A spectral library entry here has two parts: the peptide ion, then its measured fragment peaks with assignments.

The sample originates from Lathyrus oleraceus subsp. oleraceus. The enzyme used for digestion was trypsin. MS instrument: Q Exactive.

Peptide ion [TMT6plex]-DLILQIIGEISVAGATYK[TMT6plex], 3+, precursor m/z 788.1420
110.071 3
120.081 3
136.076 3 Imm-Y
171.113 3 internal-IG
187.071 4 internal-GE
197.128 2
230.170 19 tag ion
242.150 6 internal-LQ
253.248 33
255.251 25
257.261 17
259.267 9
284.196 3 internal-IIG
300.155 4 internal-IGE
345.197 5 b1+
376.275 18 y1+
430.287 3 a2+
458.282 13 b2+
519.843 2
539.338 15 y2+
543.370 6 a3+
571.365 38 b3+
640.387 14 y3+
684.448 38 b4+
701.475 4
711.424 9 y4+
750.433 2 y5-H2O+
768.446 27 y5+
784.514 4 a5+
812.508 100 b5+
839.483 16 y6+
897.599 3 a6+
925.593 55 b6+
938.554 2 y7+
1025.588 5 y8+
1038.681 6 b7+
1095.706 3 b8+
1224.735 3 b9+
1396.636 3
1406.831 3
ID confidence: near certain, 99%

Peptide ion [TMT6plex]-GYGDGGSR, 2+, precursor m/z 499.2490
112.087 9 Imm-R-NH3
115.087 9
136.076 9 Imm-Y
158.092 21 y1-NH3+
175.119 29 y1+
188.160 8
230.170 77 tag ion
245.124 11 y2-NH3+
251.248 73
253.242 53
253.254 52
255.261 70
259.115 7
259.262 80
259.274 78
261.269 96
287.192 21 b1+
351.312 6
358.183 7 y4-H2O+
358.229 7
359.166 13 y4-NH3+
368.213 11
376.194 100 y4+
402.173 7
422.260 9 a2+
445.217 11
450.255 13 b2+
466.786 9
473.211 7 y5-H2O+
491.220 7 y5+
507.276 12 b3+
525.287 14
550.319 9
622.304 39 b4+
679.327 10 b5+
708.352 8 a6+
736.349 10 b6+
839.363 11
840.366 22
997.486 32 prec+
ID confidence: near certain, 99%

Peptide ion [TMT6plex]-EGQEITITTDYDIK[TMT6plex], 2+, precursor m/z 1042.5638
110.072 3
173.150 4
186.153 5
188.160 4
230.170 53 tag ion
253.245 100
255.255 95
257.261 69
259.270 30
315.130 4 internal-GQE
331.218 9 a1+
349.305 3
359.213 13 b1+
376.276 32 y1+
416.234 9 b2+
433.260 5
489.360 53 y2+
495.172 3 internal-TDYD
516.298 9 a3+
523.029 3
544.293 21 b3+
556.359 3
604.386 9 y3+
645.339 20 a4+
661.969 4
673.335 51 b4+
697.093 3
736.925 4
758.426 10 a5+
767.451 20 y4+
786.419 23 b5+
831.420 4
843.449 5
869.458 14 b6-H2O+
871.106 3
887.468 17 b6+
964.229 4
1000.556 9 b7+
1002.738 6
1317.679 7 b10+
ID confidence: near certain, 99%